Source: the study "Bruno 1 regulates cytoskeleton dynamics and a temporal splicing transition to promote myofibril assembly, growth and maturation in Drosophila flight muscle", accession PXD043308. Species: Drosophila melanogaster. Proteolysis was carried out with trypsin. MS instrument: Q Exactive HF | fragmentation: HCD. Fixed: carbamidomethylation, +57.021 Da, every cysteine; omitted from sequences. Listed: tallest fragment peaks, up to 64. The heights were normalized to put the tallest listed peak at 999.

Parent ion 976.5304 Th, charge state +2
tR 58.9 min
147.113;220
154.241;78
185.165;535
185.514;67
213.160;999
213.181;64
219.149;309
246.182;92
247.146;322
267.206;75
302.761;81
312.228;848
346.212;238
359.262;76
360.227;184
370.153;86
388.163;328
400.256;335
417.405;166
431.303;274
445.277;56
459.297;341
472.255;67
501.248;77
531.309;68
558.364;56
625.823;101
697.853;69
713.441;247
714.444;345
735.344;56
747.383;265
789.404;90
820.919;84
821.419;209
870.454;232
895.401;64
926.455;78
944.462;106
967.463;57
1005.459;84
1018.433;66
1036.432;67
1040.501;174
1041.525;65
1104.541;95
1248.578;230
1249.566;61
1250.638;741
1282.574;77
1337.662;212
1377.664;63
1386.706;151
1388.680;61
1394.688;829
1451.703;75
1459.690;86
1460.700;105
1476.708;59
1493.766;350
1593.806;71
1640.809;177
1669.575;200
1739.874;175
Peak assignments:
147.113 y1 +K
246.182 y2 +V
359.262 y3 +L
531.309 y5 +GD
789.404 y7 +EE
926.455 y8 +H
1040.501 y9 +N
1250.638 y11 +PI
625.823 y11^2
1337.662 y12 +S
1394.688 y13 +G
697.853 y13^2
1493.766 y14 +V
747.383 y14^2
1640.809 y15 +F
820.919 y15^2
1739.874 y16 +V
870.454 y16^2
213.160 b2 +IV
312.228 b3 +V
459.297 b4 +F
558.364 b5 +V
1593.806 b15
1377.664 y13-17
185.165 a2
431.303 a4
219.149 internal VF-28
247.146 internal VF
346.212 internal VVF
Proposed peptides: {"IVVFVGSPINHEEGDLVK": "very high"}
Elemental formula: C89H142N22O27
Explained intensity: 66%
Cleavages seen: 13 of 17
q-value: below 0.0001
Protein's organism: Drosophila melanogaster
Precursor neutral mass: 1951.046 Da